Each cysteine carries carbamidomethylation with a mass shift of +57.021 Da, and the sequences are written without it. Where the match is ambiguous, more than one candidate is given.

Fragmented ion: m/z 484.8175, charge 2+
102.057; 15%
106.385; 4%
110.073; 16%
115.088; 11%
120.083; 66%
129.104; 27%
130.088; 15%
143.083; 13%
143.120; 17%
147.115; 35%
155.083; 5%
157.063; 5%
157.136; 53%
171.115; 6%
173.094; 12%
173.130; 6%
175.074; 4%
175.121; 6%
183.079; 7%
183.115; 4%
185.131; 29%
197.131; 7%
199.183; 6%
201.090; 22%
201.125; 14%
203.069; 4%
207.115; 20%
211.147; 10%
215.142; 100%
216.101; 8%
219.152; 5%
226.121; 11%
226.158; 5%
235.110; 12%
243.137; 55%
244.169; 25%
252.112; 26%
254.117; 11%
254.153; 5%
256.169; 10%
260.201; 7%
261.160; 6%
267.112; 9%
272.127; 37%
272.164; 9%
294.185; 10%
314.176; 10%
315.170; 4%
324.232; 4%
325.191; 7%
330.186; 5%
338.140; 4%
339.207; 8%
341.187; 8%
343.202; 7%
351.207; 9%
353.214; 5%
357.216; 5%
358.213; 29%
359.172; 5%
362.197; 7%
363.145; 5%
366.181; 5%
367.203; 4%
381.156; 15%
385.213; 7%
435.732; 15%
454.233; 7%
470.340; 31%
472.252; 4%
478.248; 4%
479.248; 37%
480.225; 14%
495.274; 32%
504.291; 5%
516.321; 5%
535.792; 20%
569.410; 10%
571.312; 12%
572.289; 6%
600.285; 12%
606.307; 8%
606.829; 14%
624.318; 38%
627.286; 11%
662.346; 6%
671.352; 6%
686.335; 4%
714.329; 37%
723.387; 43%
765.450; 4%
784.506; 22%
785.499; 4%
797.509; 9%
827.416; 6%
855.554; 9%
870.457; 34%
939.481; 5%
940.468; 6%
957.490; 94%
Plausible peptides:
1. LASQVPLIK (confidence 99%)
Molecular formula: C45H81N11O12 | Theoretical neutral mass: 967.6066 Da | Mass error: +14.3 ppm | Backbone bonds with an ion: 6 of 8 | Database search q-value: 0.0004 | Protein: PTS sugar transporter subunit IIB (RAK27_00270, A0AAW9JP29) | Location: 92-100 | Observed mass: 967.620 Da | Stretches of unproven order: L1-A2, P6-L7
Annotated peaks: y1 = 147.115 | y2 = 260.201 | y4 = 470.340 | y5 = 569.410 | y7 = 784.506 | b2 = 185.131 | b3 = 272.164 | y1-H2O = 129.104 | y1-NH3 = 130.088 | b3-H2O = 254.153 | a2 = 157.136 | a3 = 244.169
Likely interfering peptide: IEAAISFVEHNPK (3+), giving b2 = 243.137 | b3 = 314.176 | y3 = 358.213 | b4 = 385.213 | y4 = 495.274 | y5 = 624.318 | y6 = 723.387 | y7 = 870.457 | y8 = 957.490

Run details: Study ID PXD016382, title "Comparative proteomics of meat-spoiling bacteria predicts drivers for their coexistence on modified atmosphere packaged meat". Recorded for this sample: material: bacterial cells; medium: meat simulation medium; time: exponential growth phase. Proteolysis: trypsin. The instrument was Q Exactive HF-X, and the fragmentation method was HCD.